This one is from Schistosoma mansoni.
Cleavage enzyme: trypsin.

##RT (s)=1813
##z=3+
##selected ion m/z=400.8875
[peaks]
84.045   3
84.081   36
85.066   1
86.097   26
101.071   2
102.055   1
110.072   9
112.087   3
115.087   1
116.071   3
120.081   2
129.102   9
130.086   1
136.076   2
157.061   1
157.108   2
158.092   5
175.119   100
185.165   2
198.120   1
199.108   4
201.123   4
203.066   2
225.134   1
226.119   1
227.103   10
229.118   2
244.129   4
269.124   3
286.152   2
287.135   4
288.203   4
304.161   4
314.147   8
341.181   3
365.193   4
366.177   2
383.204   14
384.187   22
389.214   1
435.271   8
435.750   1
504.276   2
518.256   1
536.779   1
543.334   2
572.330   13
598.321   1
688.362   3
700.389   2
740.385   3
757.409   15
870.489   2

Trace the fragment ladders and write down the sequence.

Precursor record: m/z 400.8875 | charge 3+ | neutral mass 1199.641 Da.

We read the y series from the C-terminus, starting from water plus a proton (19.018):
y1 175.119: +156.101 = R
y2 288.203: +113.084 = L/I
y3 435.271: +147.068 = F
y4 572.330: +137.059 = H
y5 700.389: +128.059 = Q
y6 757.409: +57.020 = G
y7 870.489: +113.080 = L/I
Subtract the last y ion from the whole peptide (MH+): 330.16 = a stretch of undetermined residues

Reading, N- to C-terminus: [330.16 Da]LGQHFLR (unresolved stretches are given as masses). L stands for leucine or isoleucine, which have the same mass.

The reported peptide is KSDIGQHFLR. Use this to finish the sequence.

330.16: KSD, 330.154 by calculation
Calculated mass 1199.641 Da; observed 1199.641 Da.

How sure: probable, 95%
Peak labels: immonium Q-NH3 = 84.045, immonium K-NH3 = 84.081, immonium L/I = 86.097, immonium Q = 101.071, immonium H = 110.072, immonium R-NH3 = 112.087, immonium F = 120.081, y1-H2O = 157.108, y1-NH3 = 158.092, y1 = 175.119, b2-NH3 = 199.108, int. DI-CO = 201.123, int. SD = 203.066, int. DI = 229.118, y2 = 288.203, y3 = 435.271, y7^2 = 435.750, y9^2 = 536.779, y4 = 572.330, y5 = 700.389, y6-NH3 = 740.385, y6 = 757.409, y7 = 870.489